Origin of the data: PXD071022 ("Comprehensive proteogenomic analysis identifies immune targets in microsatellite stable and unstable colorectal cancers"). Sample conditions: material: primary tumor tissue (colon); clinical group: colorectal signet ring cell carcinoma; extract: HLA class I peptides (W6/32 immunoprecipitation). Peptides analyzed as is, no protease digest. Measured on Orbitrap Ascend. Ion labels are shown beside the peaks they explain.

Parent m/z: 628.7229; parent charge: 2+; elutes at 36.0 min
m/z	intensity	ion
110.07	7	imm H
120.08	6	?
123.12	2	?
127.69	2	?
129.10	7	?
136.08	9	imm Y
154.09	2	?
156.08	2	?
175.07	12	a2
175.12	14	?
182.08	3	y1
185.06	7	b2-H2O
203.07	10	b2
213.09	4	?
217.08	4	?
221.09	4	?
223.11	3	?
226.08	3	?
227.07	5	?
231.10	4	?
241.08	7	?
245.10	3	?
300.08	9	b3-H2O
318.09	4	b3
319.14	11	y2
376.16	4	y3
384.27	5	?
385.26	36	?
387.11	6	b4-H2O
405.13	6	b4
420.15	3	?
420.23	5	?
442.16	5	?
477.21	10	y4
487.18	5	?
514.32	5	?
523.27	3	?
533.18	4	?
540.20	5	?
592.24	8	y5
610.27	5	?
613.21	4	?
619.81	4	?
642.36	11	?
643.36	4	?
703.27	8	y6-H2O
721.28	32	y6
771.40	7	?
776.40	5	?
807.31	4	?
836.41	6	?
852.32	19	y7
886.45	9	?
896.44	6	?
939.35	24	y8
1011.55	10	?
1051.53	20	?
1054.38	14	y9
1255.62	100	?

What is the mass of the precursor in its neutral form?
Mass (neutral) 1255.431 Da, computed as (m/z − 1.00728) × 2.

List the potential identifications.
* DSDSMEDTGHY | 0.99